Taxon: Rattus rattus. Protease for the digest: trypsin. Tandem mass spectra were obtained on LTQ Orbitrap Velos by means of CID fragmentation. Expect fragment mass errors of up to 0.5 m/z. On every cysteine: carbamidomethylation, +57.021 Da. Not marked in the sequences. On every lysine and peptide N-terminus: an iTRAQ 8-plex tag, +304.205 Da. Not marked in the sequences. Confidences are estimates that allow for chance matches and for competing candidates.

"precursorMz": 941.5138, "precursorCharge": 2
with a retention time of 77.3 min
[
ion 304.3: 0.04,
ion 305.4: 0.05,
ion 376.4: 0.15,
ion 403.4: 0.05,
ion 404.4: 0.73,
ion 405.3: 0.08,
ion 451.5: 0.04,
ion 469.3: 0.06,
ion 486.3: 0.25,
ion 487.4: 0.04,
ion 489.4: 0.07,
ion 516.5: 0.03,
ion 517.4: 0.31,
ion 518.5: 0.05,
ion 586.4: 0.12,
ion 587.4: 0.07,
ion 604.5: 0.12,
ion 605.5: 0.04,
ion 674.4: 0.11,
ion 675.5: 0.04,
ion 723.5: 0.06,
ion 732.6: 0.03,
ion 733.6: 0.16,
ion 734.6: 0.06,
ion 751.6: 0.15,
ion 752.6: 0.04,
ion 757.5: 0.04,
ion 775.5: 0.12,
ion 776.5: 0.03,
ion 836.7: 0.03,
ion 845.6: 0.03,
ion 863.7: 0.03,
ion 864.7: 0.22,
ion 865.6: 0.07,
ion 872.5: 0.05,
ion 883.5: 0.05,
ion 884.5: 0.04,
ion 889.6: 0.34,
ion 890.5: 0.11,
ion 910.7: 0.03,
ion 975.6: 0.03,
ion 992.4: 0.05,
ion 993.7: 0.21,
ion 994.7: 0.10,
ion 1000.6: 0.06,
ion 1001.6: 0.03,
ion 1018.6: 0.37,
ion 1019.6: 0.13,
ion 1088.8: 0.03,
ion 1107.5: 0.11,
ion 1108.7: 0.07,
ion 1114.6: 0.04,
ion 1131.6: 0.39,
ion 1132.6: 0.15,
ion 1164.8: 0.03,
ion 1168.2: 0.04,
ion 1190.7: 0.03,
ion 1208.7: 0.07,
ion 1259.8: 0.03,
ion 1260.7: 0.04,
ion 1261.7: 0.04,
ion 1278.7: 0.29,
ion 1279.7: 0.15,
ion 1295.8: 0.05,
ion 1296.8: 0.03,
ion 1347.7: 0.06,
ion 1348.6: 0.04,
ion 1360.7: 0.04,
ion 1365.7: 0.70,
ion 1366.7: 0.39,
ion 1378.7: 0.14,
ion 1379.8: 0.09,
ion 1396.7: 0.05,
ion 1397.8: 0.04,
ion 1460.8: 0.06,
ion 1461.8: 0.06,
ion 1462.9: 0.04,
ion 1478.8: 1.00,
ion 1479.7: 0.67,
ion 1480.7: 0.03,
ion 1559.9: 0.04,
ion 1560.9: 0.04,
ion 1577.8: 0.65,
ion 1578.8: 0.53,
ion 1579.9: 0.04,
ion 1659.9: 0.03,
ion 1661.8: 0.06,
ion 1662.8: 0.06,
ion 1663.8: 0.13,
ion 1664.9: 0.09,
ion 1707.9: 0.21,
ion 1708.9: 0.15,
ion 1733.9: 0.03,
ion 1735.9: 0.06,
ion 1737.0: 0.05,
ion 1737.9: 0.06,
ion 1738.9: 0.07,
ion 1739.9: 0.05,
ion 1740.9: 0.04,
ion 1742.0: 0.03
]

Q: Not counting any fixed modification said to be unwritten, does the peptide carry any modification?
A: No, none to report.

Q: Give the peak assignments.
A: y4 (486.3) | y6 +ST (674.4) | y7 +T (775.5) | y8 +N (889.6) | y9 +E (1018.6) | y10 +I (1131.6) | y11 +F (1278.7) | y12 +S (1365.7) | y13 +I (1478.8) | b1 +V (404.4) | b2 +I (517.4) | b3 +S (604.5) | b4 +F (751.6) | b5 +I (864.7) | b6 +E (993.7) | b8 +NT (1208.7) | b9 +S (1295.8) | b10 +T (1396.7) | b13 +PVD (1707.9) | y4-17 (469.3) | y8-17 (872.5) | y9-18 (1000.6) | y10-17 (1114.6) | y11-18 (1260.7) | y12-18 (1347.7) | y13-18 (1460.8) | y13-17 (1461.8) | b3-18 (586.4) | b4-18 (733.6) | b6-18 (975.6) | b8-18 (1190.7) | b10-18 (1378.7) | a1 (376.4) | a2 (489.4) | a4 (723.5) | b1+i (405.3) | y4+i (487.4) | b2+i (518.5) | b3+i (605.5) | y6+i (675.5) | b4-18+i (734.6) | b4+i (752.6) | y7+i (776.5) | b5+i (865.6) | y8+i (890.5) | b6+i (994.7) | y9+i (1019.6) | y10+i (1132.6) | y11+i (1279.7) | b9+i (1296.8) | y12+i (1366.7) | b10+i (1397.8) | y13-17+i (1462.9) | y13+i (1479.7) | b13+i (1708.9)

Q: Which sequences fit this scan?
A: VISFIENTSTPVDR
Probability: 0.99

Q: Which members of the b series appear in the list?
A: b1, b2, b3, b4, b5, b6, b8, b9, b10 and b13.